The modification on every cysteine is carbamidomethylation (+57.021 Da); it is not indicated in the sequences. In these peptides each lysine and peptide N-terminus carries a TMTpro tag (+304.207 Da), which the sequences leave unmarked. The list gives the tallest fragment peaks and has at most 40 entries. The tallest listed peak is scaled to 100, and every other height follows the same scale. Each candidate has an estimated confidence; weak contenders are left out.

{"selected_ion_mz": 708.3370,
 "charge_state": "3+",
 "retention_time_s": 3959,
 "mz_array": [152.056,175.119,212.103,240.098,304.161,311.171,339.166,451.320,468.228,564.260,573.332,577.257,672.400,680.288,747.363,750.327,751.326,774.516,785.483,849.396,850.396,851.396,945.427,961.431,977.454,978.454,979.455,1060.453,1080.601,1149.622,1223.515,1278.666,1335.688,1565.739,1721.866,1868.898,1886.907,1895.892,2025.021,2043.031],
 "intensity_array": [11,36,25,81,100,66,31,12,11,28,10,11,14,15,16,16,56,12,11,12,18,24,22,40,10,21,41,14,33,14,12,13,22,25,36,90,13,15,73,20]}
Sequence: REVLYDS(ph)EGLSADER
ID confidence: secure
Modifications: phosphorylation on S7
Elemental formula: C80[13C]7H141N22[15N]2O35P
Precursor mass error: -0.6 ppm
Intensity explained: 32%
Bonds covered: 5 of 14
Protein: Splicing factor, arginine/serine-rich 19 (Scaf1, Q5U4C3)
Protein positions: 685-699
Organism: Mus musculus
Order taken from the database: R1-D6, S7-E8, G9-L10, S11-D13
Peaks accounted for: 175.12 y1 | 304.16 y2 | 573.33 b2-17 | 577.26 y5 | 672.40 b3-17 | 747.36 y7 | 785.48 b4-17 | 945.43 y9-98 | 1060.45 y10-98 | 1080.60 b6 | 1149.62 b7-98 | 1223.52 y11-98 | 1278.67 b8-98 | 1335.69 b9-98 | 1721.87 b13-98

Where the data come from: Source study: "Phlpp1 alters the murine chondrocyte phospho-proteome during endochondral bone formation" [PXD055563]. The sample is from Mus musculus. Sample conditions: material: chondrocytes; extract: phosphopeptide enriched (Fe-NTA); fraction: 07. Protein digestion was performed with trypsin. Acquisition instrument: Orbitrap Fusion Lumos.